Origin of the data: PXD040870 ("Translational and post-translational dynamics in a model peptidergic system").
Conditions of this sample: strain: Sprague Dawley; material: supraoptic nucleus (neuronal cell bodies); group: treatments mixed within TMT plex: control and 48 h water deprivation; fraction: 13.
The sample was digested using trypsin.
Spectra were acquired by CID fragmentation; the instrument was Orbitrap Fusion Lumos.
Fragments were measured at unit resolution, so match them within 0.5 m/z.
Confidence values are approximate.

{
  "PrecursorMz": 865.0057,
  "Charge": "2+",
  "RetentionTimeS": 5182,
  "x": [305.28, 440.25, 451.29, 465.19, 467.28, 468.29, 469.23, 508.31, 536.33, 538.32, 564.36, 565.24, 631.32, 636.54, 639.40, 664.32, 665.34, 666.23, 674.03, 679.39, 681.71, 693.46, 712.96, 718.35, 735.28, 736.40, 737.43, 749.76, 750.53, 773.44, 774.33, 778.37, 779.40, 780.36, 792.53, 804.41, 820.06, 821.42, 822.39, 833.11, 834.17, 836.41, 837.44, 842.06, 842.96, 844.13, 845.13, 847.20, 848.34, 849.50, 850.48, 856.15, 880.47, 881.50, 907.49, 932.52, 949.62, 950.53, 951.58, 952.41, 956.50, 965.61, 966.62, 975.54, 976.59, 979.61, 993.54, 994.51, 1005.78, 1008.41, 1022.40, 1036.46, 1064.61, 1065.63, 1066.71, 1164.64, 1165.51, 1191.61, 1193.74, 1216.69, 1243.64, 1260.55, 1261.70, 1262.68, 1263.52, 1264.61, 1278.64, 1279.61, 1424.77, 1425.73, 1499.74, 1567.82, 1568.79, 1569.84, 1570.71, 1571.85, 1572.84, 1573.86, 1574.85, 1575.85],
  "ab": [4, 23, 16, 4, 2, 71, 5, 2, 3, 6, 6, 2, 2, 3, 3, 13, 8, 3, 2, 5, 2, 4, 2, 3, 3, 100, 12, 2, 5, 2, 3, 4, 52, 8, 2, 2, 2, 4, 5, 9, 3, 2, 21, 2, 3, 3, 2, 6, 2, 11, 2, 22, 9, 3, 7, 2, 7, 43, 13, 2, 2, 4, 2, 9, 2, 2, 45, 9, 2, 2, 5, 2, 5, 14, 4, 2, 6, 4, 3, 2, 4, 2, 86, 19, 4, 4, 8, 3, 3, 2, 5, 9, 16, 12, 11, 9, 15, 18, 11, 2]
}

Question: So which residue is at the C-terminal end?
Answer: Lysine, i.e. K.

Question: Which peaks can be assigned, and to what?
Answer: 451.29 (y1 +K[TMTpro]); 538.32 (y2 +S); 639.40 (y3 +T); 736.40 (y4 +P); 849.50 (y5 +L); 950.53 (y6 +T); 1065.63 (y7 +D); 1164.64 (y8 +V); 1261.70 (y9 +P); 631.32 (y9^2); 468.29 (b1 +[TMTpro]-Y); 664.32 (b3 +PV); 779.40 (b4 +D); 880.47 (b5 +T); 993.54 (b6 +L); 1191.61 (b8 +PT); 1278.64 (b9 +S); 718.35 (y4-18); 932.52 (y6-18); 1243.64 (y9-18); 975.54 (b6-18); 440.25 (a1); 965.61 (a6); 856.15 (p-18^2); 469.23 (b1 iso1); 737.43 (y4 iso1); 780.36 (b4 iso1); 850.48 (y5 iso1); 881.50 (b5 iso1); 951.58 (y6 iso1); 976.59 (b6-18 iso1); 994.51 (b6 iso1); 1066.71 (y7 iso1); 1262.68 (y9 iso1); 1279.61 (b9 iso1)

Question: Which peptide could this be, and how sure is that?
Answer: [TMTpro]-YPVDTLPTSK[TMTpro], probability 0.99

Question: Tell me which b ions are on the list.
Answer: b1, b3, b4, b5, b6, b8 and b9.

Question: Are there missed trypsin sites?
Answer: The peptide contains none.

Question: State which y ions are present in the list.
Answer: y1, y2, y3, y4, y5, y6, y7, y8 and y9.